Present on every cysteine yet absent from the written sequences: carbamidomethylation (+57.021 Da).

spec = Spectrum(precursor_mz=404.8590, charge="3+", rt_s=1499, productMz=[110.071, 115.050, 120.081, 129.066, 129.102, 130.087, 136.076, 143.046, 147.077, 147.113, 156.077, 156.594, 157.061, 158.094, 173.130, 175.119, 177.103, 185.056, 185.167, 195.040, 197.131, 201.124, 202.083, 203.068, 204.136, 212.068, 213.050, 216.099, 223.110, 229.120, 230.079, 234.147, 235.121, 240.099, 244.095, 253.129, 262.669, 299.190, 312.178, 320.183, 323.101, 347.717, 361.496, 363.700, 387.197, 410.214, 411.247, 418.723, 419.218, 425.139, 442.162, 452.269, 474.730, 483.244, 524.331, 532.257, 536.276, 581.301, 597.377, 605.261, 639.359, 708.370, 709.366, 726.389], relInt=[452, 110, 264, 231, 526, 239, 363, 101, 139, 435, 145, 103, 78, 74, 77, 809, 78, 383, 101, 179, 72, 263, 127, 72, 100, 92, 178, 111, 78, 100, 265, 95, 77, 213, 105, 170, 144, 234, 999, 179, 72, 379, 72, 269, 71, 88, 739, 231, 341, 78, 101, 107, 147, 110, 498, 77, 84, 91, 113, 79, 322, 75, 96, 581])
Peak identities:
* 312.178 = y2
* 175.119 = y1
* 411.247 = y3
* 726.389 = y6
* 524.331 = y4
* 110.071 = imm(H)
* 185.056 = int(SD-H2O)
* 419.218 = y7-NH3^2
* 639.359 = y5
* 363.700 = y6^2
* 230.079 = b2
* 201.124 = int(DL-CO)
* 418.723 = y7-H2O^2
* 320.183 = y5^2
* 213.050 = b2-NH3
* 262.669 = y4^2
* 202.083 = a2
* 216.099 = int(QS)
* 483.244 = y8-H2O^2
* 244.095 = int(NE)
* 156.594 = y2^2
* 229.120 = int(DL)
* 709.366 = y6-NH3
* 212.068 = b2-H2O
* 158.094 = y1-NH3
* 203.068 = int(SD)
Peptide matches:
* DNEQSDLVHR (confidence 99%)
Modified residues: none; Formula: C48H77N17O20; Monoisotopic mass: 1211.5531 Da; Precursor mass error: +1.7 ppm; Share of listed intensity explained: 57%; Backbone bonds with an ion: 7 of 9; Protein match: 26S proteasome non-ATPase regulatory subunit 12 (psmd12, Q8AW07); Residues: 280-289; Taxon: Danio rerio; Measured neutral mass: 1211.555 Da; Peptide ends: one end was not made by the enzyme; Order taken from the database: D1-N2, E3-Q4

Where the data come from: Species: Danio rerio. Zebrafish carrying CRISPR knockout alleles of naa80, the actin N-terminal acetyltransferase, were used to test whether Naa80 acetylates actins in vivo. Skeletal muscle, heart and gut from wild-type, heterozygous and homozygous (two allele) adult fish were analysed by shotgun proteomics to read actin N-terminal acetylation status. Tissue lysis in NP-40 buffer, reduction/alkylation, protein aggregation capture on magnetic beads, trypsin/LysC digestion, C18 desalting; nanoLC 50 cm C18, 195 min gradient, Orbitrap Exploris 480 DDA Top15 HCD. Sample details: material: gut; genotype: wild type. Proteolysis: trypsin. Spectra from Orbitrap Exploris 480, fragmentation method HCD.